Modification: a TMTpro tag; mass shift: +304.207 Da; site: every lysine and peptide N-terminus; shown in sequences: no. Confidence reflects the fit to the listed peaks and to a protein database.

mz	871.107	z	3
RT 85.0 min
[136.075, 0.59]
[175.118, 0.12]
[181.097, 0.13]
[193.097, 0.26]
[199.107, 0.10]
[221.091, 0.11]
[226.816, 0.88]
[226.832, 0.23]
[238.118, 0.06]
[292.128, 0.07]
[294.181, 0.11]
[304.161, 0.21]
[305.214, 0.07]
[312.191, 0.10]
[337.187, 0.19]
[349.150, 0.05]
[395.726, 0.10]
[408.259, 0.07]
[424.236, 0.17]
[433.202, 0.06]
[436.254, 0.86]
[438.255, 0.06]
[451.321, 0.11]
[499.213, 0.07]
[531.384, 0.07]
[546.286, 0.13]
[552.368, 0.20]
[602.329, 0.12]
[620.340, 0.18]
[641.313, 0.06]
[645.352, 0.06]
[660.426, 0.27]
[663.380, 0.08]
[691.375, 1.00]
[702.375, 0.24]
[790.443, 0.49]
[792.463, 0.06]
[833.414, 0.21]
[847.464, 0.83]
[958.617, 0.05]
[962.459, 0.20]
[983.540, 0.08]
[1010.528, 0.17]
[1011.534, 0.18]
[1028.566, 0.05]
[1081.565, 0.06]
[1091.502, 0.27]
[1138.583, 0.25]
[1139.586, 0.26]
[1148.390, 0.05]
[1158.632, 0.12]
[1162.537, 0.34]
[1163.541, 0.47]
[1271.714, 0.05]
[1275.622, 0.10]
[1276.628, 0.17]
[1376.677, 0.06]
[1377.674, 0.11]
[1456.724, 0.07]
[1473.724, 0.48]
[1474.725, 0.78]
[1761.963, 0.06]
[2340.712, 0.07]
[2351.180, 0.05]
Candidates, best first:
* MPSAVGYQPTLAEEMGVLQ(deam)ER 99%
Intensity explained: 75%; Bond coverage: 19 of 20; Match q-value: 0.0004; Observed mass: 2610.299 Da; Residues the ladder does not order: P2-S3
Peak assignments: 136.08 imm Y, 175.12 y1, 181.10 internal PT-H2O, 193.10 internal GY-CO, 199.11 internal PT, 221.09 internal GY, 292.13 internal YQ, 294.18 internal PTL-H2O, 304.16 y2, 305.21 whole tag, 312.19 internal PTL, 349.15 internal GYQ, 408.26 a1, 433.20 y3, 436.25 b1, 546.29 y4, 602.33 b3-H2O, 620.34 b3, 641.31 internal PTLAEE, 645.35 y5, 663.38 a4, 691.38 b4, 702.38 y6, 790.44 b5, 833.41 y7, 847.46 b6, 962.46 y8, 1010.53 b7, 1011.53 b7 13C, 1091.50 y9, 1138.58 b8, 1139.59 b8 13C, 1162.54 y10, 1163.54 y10 13C, 1275.62 y11, 1376.68 y12, 1377.67 y12 13C, 1473.72 y13, 1474.73 y13 13C

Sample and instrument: enzyme=trypsin. Run on Orbitrap Fusion Lumos.